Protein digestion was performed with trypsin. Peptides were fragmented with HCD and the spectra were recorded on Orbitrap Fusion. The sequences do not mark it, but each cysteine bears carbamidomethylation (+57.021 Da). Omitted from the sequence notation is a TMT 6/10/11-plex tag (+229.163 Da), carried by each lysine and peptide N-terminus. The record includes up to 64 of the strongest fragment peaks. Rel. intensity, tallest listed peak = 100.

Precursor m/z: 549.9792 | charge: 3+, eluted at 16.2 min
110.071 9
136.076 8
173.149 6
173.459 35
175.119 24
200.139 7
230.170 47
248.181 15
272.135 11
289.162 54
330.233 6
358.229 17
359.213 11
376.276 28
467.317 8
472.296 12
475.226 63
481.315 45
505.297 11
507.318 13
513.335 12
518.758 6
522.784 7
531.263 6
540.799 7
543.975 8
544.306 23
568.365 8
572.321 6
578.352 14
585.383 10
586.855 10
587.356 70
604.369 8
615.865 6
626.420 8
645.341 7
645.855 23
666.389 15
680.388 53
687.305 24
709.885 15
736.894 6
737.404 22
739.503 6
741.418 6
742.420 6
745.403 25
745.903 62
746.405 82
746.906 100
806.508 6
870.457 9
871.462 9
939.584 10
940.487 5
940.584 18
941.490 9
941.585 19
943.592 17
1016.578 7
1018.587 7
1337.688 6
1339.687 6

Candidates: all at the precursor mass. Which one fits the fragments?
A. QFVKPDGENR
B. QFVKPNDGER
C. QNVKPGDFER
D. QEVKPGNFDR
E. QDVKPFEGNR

A, namely QFVKPDGENR. Series b and y, matched ions: 15 for A, 11 for B, 5 for C, 6 for D and 9 for E.

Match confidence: 0.99
Fragment ions:
m/z 175.119: y1
m/z 230.170: cleaved tag
m/z 272.135: y2-NH3
m/z 289.162: y2
m/z 330.233: a1
m/z 358.229: b1
m/z 475.226: y4
m/z 481.315: b4 2+
m/z 505.297: b2
m/z 522.784: y7 2+
m/z 543.975: precursor-H2O 3+
m/z 544.306: precursor-NH3 3+
m/z 572.321: y8 2+
m/z 578.352: b6-H2O 2+
m/z 587.356: b6 2+
m/z 604.369: b3
m/z 615.865: b7 2+
m/z 645.855: y9 2+
m/z 680.388: b8 2+
m/z 687.305: y6
m/z 737.404: b9 2+